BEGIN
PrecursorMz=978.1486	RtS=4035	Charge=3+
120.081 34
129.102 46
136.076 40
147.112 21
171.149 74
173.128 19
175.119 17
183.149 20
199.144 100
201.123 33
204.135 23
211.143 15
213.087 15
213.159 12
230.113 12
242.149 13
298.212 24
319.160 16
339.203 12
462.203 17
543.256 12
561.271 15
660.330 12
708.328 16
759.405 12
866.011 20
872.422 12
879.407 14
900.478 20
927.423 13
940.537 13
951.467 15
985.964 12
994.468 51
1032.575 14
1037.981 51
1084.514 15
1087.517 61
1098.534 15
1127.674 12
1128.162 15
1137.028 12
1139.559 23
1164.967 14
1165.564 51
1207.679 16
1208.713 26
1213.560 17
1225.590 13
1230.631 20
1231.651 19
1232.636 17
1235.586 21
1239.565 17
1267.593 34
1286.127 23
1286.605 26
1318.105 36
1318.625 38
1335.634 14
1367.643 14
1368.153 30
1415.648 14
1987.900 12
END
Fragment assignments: {"120.081": "immonium F", "129.102": "y1-18", "136.076": "immonium Y", "147.112": "y1", "171.149": "a2", "173.128": "internal-VT-28", "199.144": "b2", "201.123": "internal-VT", "204.135": "y2", "298.212": "b3", "319.160": "y3", "660.330": "b7", "759.405": "b8", "872.422": "y15^2", "951.467": "y8", "985.964": "y17-17^2", "994.468": "y17^2", "1037.981": "y18^2", "1087.517": "y19^2", "1098.534": "y9", "1165.564": "y21^2", "1213.560": "y10", "1235.586": "y23-64^2", "1267.593": "y23^2", "1318.105": "y24^2", "1367.643": "y25^2", "1368.153": "y25^2 iso1", "1987.900": "y17"}
Best match: VVVTGM(+15.99)GVVSPFGTDKEDFYENLLDGK
Certainty: 99%
Mods: oxidation on M6
Calculated monoisotopic mass: 2931.4212 Da
Mass error: +0.9 ppm
Share of listed intensity explained: 59%
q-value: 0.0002

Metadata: Digestion was done with trypsin. Peptides were fragmented with HCD.